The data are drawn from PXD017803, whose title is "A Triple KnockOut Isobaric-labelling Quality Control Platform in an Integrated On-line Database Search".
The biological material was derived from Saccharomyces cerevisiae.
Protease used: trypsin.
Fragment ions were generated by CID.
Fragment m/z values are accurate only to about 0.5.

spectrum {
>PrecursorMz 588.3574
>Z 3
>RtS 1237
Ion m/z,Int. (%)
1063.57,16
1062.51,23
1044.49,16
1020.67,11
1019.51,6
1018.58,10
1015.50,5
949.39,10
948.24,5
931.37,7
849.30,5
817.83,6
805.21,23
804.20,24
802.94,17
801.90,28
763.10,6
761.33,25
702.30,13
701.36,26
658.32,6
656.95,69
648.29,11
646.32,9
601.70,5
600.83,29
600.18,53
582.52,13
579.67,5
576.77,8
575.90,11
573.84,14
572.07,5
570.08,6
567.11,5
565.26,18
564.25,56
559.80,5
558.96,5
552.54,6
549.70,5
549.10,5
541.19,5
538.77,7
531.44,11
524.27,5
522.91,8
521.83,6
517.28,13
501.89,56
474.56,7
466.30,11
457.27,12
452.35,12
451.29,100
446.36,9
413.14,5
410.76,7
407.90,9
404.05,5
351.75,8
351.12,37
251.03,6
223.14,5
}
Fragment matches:
ion	m/z
y(3)^2	351.12
b(1)	404.05
y(4)^2	407.90
y(1)	451.29
y(1) M+1	452.35
b(6)-H2O^2	466.30
y(6)^2	501.89
b(2)	517.28
b(7)-H2O^2	522.91
y(2)	564.25
y(2) M+1	565.26
precursor-H2O^3	582.52
b(8)^2	600.18
b(3)	646.32
b(9)^2	656.95
y(3)	701.36
y(3) M+1	702.30
b(4)	761.33
b(6)	949.39
b(7)-H2O	1044.49
b(7)	1062.51
b(7) M+1	1063.57
Proposed sequence: (itraq8)-VLEDSTIHIK(itraq8)
Confidence: 0.99
Chemical formula: C65[13C]14H135N19[15N]2O23; Monoisotopic mass: 1762.0450 Da; Precursor mass error: +3.0 ppm; Intensity explained: 62%; Bond coverage: 8 of 9; Source protein: Squalene epoxidase ERG1 (ERG1, P32476); Protein positions: 126-135; Taxon: Saccharomyces cerevisiae; Observed mass: 1762.050 Da; Order not fixed by the main ion series: S5-T6